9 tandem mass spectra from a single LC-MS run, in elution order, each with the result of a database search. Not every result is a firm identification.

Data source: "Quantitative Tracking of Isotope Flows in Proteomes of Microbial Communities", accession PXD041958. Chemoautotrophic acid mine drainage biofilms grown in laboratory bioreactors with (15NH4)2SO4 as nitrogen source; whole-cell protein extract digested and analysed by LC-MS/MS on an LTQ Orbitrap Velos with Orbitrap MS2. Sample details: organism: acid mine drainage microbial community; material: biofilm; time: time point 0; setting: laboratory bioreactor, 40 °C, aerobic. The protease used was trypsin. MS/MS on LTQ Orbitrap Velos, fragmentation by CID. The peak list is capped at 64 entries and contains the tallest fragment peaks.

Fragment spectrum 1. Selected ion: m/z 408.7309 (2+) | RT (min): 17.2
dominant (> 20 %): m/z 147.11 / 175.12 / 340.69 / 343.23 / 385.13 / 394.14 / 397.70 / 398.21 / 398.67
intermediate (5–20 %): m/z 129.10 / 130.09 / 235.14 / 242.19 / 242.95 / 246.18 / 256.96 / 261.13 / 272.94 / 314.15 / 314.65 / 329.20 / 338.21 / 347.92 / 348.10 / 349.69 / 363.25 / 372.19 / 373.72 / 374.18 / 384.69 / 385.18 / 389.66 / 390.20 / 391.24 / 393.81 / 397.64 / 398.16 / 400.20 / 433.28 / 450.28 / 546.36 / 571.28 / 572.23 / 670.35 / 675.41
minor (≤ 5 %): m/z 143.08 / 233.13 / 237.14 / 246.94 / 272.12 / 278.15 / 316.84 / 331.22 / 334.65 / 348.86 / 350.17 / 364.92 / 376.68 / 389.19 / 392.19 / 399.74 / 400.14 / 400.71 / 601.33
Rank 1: KAGDQAVK (25%)
Peak labels: 129.10 y1-H2O | 130.09 y1-NH3 | 147.11 y1 | 246.18 y2 | 372.19 b4 | 571.28 b6 | 670.35 b7

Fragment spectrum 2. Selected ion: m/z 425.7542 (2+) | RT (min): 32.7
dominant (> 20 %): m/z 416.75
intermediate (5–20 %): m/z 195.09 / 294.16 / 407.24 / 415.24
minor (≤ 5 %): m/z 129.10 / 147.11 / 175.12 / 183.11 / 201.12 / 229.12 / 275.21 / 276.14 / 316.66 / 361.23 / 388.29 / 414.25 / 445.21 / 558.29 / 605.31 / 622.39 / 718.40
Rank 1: EVAYIKK (85%)
Peak labels: 129.10 y1-H2O | 147.11 y1 | 201.12 a2 | 229.12 b2 | 275.21 y2 | 361.23 y6²⁺ | 388.29 y3 | 416.75 precursor-H2O²⁺ | 445.21 b4-H2O | 558.29 b5-H2O | 622.39 y5

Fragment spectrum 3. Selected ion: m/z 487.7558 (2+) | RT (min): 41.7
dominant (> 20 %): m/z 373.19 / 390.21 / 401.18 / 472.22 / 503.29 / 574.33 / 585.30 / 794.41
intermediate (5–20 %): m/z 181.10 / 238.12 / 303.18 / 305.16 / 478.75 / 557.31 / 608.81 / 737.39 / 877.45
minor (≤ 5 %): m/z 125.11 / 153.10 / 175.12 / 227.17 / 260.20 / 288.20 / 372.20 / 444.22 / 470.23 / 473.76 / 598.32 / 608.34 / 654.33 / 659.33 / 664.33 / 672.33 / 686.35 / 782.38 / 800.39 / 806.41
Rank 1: unassigned

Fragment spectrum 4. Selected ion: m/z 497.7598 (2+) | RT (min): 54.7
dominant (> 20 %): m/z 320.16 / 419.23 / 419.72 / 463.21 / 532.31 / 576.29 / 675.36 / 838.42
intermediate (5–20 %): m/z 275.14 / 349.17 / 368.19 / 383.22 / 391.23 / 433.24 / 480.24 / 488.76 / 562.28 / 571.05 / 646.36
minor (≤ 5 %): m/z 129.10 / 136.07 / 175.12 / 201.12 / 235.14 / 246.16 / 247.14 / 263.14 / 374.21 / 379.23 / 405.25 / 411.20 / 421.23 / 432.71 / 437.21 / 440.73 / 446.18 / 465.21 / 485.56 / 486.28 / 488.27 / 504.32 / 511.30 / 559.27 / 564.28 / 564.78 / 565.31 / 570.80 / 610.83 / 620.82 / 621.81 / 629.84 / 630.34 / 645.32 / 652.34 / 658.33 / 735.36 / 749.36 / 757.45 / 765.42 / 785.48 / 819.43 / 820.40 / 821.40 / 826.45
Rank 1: GVYVINCAR (95%)
Peak labels: 129.10 a2 | 136.07 Imm-Y | 175.12 y1 | 235.14 internal-VY-CO | 246.16 y2 | 263.14 internal-VY | 320.16 b3 | 349.17 y3 | 391.23 a4 | 411.20 y7-NH3²⁺ | 419.23 b4 | 419.72 y7²⁺ | 446.18 y4-NH3 | 463.21 y4 | 488.76 precursor-H2O²⁺ | 504.32 a5 | 532.31 b5 | 559.27 y5-NH3 | 576.29 y5 | 646.36 b6 | 658.33 y6-NH3 | 675.36 y6 | 749.36 b7 | 820.40 b8 | 821.40 y7-NH3 | 838.42 y7

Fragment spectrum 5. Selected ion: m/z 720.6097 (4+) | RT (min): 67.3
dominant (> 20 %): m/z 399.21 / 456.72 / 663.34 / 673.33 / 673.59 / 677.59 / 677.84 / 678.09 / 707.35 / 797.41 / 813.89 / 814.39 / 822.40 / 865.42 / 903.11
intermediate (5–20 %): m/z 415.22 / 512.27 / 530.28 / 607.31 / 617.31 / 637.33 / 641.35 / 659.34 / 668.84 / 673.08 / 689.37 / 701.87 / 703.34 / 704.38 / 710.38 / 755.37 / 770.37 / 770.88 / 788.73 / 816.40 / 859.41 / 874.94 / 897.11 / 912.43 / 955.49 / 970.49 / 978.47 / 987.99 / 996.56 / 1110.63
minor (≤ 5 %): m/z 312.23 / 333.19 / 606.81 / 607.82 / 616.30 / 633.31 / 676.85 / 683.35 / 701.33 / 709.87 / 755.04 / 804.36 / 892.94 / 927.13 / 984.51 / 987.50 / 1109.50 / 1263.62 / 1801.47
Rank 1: TALETTESHPLNYTIHSPLDGQVAER (40%)
Peak labels: 415.22 b4 | 617.31 b6 | 637.33 y17³⁺ | 659.34 y6 | 677.59 y24⁴⁺ | 677.84 y24⁴⁺ iso1 | 678.09 y24⁴⁺ iso2 | 755.04 y20³⁺ | 755.37 y20³⁺ iso1 | 788.73 y21³⁺ | 822.40 y22³⁺ | 859.41 b24³⁺ | 865.42 y23³⁺ | 903.11 y24³⁺ | 955.49 y17²⁺ | 984.51 y9 | 987.99 b18-H2O²⁺

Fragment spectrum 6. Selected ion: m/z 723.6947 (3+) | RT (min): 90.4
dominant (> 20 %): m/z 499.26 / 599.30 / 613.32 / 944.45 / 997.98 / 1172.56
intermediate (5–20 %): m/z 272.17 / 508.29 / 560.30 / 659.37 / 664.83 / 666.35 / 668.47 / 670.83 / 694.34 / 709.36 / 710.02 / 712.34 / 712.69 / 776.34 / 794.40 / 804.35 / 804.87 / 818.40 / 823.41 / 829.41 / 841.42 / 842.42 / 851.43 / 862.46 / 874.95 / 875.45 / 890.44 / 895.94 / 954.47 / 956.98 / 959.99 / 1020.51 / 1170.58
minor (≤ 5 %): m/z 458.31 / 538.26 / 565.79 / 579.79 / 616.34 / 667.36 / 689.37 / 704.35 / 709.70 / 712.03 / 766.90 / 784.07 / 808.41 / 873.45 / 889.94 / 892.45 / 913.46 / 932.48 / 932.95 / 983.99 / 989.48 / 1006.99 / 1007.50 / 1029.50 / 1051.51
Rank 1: IMEGIREDLDRFGVTFDR (90%)
Peak labels: 499.26 y8²⁺ | 538.26 y4 | 599.30 y15³⁺ | 613.32 y10²⁺ | 664.83 b11²⁺ | 670.83 y11²⁺ | 694.34 y6 | 823.41 y7-H2O | 829.41 b7 | 841.42 y7 | 889.94 y15-NH3²⁺ | 890.44 y15-NH3²⁺ iso1 | 944.45 b8 | 954.47 y16-NH3²⁺ | 989.48 b17-NH3²⁺ | 997.98 b17²⁺ | 1172.56 b10

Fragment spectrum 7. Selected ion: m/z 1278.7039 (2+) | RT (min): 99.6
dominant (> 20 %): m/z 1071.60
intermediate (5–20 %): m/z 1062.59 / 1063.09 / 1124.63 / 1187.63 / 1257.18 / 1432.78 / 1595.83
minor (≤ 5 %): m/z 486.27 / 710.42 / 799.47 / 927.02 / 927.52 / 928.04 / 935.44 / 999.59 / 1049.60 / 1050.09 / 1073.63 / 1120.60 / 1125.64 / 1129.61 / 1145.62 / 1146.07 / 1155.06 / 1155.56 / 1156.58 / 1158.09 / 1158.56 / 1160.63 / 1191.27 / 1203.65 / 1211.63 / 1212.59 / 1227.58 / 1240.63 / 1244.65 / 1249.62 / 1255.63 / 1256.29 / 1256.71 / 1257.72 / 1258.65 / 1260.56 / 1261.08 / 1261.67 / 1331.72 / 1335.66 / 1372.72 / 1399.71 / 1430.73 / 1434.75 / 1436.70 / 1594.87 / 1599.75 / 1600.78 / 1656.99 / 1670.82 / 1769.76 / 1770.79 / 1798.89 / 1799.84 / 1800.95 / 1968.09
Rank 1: SVLDPIRTLETQGFTVTVLPVDR (90%)
Peak labels: 486.27 y4 | 710.42 internal-PIRTLE | 799.47 y7 | 1062.59 y19-H2O²⁺ | 1063.09 y19-H2O²⁺ iso1 | 1071.60 y19²⁺ | 1120.60 y20-NH3²⁺ | 1124.63 b10 | 1331.72 y12 | 1432.78 y13

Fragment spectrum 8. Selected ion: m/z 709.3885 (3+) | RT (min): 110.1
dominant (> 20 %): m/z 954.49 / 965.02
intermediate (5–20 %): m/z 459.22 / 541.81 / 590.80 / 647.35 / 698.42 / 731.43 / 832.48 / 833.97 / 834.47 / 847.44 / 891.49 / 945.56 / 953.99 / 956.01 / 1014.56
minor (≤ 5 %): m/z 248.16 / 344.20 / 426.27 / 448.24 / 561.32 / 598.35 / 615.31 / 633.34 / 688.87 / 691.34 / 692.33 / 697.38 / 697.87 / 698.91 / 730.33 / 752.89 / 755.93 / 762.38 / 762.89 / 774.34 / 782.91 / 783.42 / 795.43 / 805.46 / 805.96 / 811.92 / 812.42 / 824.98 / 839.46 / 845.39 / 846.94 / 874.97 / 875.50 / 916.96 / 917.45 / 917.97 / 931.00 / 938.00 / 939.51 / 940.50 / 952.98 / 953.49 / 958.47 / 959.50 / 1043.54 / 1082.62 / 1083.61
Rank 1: no confident match

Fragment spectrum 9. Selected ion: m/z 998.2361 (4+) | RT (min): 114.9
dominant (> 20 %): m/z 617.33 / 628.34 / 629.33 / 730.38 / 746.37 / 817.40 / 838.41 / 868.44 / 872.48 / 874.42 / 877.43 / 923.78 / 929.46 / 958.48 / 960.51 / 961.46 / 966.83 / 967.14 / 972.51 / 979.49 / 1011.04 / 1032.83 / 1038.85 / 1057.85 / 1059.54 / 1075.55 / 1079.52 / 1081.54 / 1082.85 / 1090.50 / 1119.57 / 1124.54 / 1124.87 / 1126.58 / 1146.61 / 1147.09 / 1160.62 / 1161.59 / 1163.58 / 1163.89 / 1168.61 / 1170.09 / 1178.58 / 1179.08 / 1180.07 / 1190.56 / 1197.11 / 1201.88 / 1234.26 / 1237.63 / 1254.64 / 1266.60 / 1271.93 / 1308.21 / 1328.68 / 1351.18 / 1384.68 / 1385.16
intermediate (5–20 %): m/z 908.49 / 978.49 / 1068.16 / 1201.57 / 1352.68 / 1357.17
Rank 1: no peptide assigned